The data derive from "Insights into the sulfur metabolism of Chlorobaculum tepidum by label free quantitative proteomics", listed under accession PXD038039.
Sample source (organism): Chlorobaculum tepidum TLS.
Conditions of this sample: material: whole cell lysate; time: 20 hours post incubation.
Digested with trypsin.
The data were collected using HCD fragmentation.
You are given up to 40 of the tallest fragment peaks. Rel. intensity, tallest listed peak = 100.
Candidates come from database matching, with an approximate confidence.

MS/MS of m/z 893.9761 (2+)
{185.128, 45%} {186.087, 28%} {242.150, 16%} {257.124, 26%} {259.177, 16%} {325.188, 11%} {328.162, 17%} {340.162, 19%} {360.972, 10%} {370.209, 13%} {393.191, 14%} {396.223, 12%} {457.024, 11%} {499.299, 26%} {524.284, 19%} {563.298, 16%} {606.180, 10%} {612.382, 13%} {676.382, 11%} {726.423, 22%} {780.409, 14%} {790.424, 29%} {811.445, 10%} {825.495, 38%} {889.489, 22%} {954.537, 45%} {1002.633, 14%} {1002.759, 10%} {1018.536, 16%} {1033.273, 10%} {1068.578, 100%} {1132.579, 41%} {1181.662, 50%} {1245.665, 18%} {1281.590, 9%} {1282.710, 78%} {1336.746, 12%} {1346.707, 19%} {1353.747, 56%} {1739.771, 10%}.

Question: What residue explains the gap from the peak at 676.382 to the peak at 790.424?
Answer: A residue mass of 114.043, that of asparagine (N), matches the observed gap of 114.042.

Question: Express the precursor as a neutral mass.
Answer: From (m/z − 1.00728) × 2 we get 1785.938 Da.

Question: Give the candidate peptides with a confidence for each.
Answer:
  LAGQATINEVNIGIAM(ox)R [99%]

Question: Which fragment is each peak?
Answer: {"393.191": "y3", "563.298": "y5", "676.382": "y6", "790.424": "y7", "889.489": "y8", "1018.536": "y9", "1132.579": "y10", "1245.665": "y11", "1346.707": "y12", "185.128": "b2", "242.150": "b3", "370.209": "b4", "499.299": "y5-CH4SO", "612.382": "y6-CH4SO", "726.423": "y7-CH4SO", "825.495": "y8-CH4SO", "954.537": "y9-CH4SO", "1068.578": "y10-CH4SO", "1181.662": "y11-CH4SO", "1282.710": "y12-CH4SO", "1353.747": "y13-CH4SO", "524.284": "b6-H2O", "257.124": "int. AGQ", "328.162": "int. AGQA"}

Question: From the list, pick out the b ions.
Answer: b2, b3 and b4.

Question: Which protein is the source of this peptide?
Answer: Signal recognition particle protein (ffh, Q8KD87), residues 16 to 32.